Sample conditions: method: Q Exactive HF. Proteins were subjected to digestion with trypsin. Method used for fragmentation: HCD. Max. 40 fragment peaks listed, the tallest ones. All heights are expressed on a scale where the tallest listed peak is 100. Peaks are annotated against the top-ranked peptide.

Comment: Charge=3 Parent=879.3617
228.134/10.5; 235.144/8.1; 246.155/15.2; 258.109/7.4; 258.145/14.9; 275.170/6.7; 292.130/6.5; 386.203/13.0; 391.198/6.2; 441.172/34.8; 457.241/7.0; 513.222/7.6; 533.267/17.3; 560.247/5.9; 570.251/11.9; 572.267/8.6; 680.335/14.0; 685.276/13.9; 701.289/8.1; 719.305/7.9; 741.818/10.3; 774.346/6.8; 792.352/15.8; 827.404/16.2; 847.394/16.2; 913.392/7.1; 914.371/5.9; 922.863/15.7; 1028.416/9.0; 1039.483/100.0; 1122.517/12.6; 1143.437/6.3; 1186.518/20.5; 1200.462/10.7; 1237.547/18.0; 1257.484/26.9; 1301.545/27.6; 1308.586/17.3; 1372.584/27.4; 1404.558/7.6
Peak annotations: 570.251 y5; 685.276 y6; 913.392 y8; 1028.416 y9; 1143.437 y10; 1200.462 y11; 1257.484 y12; 1404.558 y13; 922.863 y19 2+; 391.198 b3; 792.352 b8; 774.346 b8-H2O; 235.144 a2; 441.172 internal PGGGGD
Leading candidate: VYQESGGAPGGGGDFGGDDDLDGHDEL (fairly confident)
PTMs: none
Calculated monoisotopic mass: 2635.0583 Da
Matched intensity: 30%
Backbone bonds with an ion: 10 of 26
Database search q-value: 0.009
Protein: Uncharacterized protein (PANT1444_LOCUS8548, A0A7S0EII7)
Measured neutral mass: 2635.063 Da
Order not fixed by the main ion series: V1-Q3, E4-A8, P9-D14, D20-L21, G23-L27